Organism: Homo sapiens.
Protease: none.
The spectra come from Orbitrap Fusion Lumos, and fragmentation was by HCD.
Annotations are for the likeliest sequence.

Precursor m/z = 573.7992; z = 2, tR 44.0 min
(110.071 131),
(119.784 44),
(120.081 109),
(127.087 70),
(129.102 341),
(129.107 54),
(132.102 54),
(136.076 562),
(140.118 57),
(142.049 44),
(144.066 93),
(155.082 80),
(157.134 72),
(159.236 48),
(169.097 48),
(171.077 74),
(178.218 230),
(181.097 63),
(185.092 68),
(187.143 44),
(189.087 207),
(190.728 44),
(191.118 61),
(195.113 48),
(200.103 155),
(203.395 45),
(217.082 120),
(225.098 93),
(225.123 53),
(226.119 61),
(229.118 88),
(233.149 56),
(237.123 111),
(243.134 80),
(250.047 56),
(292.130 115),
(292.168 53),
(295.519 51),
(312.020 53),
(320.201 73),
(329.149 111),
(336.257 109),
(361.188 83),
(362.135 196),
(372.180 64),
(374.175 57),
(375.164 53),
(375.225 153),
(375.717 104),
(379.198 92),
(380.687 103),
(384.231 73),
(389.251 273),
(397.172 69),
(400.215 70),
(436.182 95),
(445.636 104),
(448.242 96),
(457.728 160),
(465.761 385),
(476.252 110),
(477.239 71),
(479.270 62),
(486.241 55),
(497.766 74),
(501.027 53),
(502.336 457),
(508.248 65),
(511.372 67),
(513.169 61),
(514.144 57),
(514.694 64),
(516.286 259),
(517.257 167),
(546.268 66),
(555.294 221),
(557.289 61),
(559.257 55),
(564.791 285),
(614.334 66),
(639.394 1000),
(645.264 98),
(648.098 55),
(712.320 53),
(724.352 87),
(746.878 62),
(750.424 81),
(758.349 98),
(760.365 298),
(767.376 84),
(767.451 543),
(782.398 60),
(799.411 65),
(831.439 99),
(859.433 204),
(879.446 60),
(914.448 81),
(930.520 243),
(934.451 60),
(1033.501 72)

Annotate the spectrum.
639.394 [y5] | 136.076 [Y immonium] | 767.451 [y6] | 502.336 [y4] | 465.761 [y7++] | 564.791 [p-H2O++] | 389.251 [y3] | 516.286 [y8++] | 930.520 [y7] | 189.087 [a2] | 362.135 [b3-H2O] | 457.728 [b7++] | 375.225 [y6-H2O++] | 110.071 [H immonium] | 217.082 [b2] | 292.130 [internal YQ] | 375.717 [y6-NH3++] | 758.349 [b6] | 645.264 [b5] | 750.424 [y6-NH3] | 914.448 [b7] | 384.231 [y6++] | 320.201 [y5++] | 508.248 [b8++] | 233.149 [y2] | 132.102 [y1]

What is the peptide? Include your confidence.
1. DTYQHLRTI, probability 0.99

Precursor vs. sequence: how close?
The theoretical m/z is 573.7987, which gives an error of +0.8 ppm.

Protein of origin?
E3 ubiquitin-protein ligase CBL (CBL, P22681), residues 90 to 98.

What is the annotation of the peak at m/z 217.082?
The peak at m/z 217.082 is the ion b2, which here means the first 2 residues (DT), charge 1+.

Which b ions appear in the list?
b2, b5, b6, b7 and b8.